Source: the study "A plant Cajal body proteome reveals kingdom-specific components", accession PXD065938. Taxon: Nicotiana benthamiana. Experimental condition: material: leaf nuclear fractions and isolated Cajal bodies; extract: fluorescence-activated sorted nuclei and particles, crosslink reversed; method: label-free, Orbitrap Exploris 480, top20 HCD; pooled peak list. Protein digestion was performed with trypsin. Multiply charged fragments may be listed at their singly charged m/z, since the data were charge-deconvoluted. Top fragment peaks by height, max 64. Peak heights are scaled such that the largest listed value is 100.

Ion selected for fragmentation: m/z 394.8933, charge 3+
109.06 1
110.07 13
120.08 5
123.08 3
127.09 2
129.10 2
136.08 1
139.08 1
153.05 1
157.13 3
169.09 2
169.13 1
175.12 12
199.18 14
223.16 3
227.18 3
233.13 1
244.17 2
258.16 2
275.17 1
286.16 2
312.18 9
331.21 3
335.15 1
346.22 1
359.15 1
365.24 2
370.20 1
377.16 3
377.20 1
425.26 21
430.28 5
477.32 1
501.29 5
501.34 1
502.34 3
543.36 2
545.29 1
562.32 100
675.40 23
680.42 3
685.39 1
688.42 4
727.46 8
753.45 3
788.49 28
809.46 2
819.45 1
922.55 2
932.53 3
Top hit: M[+15.9949]ILEHLVVGR
Assignment confidence: good, 90%
Elemental formula: C52H91N15O14S; Calculated mass: 1181.6591 Da; Precursor mass error: -0.8 ppm; Share of listed intensity explained: 14%; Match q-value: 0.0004; Observed mass: 1181.658 Da
Explained peaks: y1 at 175.12, y3 at 331.21, y4 at 430.28, y5 at 543.36, y6 at 680.42, y7 at 809.46, y8 at 922.55, a2 at 233.13, Imm-H at 110.07